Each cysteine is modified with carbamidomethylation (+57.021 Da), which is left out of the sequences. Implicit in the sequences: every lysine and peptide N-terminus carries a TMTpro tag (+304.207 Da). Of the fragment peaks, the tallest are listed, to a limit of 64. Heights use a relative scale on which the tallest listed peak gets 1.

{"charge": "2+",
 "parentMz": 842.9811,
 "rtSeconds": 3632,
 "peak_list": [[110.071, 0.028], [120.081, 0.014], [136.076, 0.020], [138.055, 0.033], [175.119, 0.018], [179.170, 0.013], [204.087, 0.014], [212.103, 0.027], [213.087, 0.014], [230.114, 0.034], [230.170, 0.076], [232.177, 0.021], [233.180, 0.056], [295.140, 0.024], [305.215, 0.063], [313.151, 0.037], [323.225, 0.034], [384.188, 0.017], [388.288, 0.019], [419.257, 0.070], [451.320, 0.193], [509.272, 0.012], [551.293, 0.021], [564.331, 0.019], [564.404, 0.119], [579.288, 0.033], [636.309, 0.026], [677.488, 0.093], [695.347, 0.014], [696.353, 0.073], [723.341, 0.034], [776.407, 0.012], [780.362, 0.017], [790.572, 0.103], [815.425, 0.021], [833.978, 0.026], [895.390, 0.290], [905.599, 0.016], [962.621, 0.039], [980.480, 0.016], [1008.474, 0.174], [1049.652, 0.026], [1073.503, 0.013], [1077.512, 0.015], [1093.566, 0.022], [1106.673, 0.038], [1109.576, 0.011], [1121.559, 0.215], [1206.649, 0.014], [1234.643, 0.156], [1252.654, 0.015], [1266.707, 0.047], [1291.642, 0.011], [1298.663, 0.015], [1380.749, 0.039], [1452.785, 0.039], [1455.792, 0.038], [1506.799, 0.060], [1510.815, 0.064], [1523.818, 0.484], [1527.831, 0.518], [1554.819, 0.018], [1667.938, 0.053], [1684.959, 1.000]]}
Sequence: NCGSGDILLK
Certainty: 99%
Modifications: only the fixed ones
Mass error: +0.1 ppm
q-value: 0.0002
Order not fixed by the main ion series: none
Peak labels:
m/z 1684.959: precursor
m/z 895.390: b6
m/z 1121.559: b8
m/z 451.320: y1
m/z 1008.474: b7
m/z 1234.643: b9
m/z 564.404: y2
m/z 790.572: y4
m/z 677.488: y3
m/z 419.257: b1
m/z 305.215: whole tag
m/z 1266.707: y9
m/z 962.621: y6
m/z 1106.673: y8
m/z 723.341: b4
m/z 579.288: b2
m/z 636.309: b3
m/z 833.978: precursor-H2O++
m/z 1049.652: y7
m/z 1093.566: a8
m/z 551.293: a2
m/z 780.362: b5
m/z 905.599: y5
m/z 980.480: a7
m/z 695.347: a4
m/z 1206.649: a9

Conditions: The sample was sourced from Rattus norvegicus. Experimental condition: material: hippocampus; time: aged (70 weeks old at start); tmt mix: ethanol gavage and water gavage rats; fraction: 4. Protein digestion was performed with trypsin. Note that the instrument was Q Exactive HF.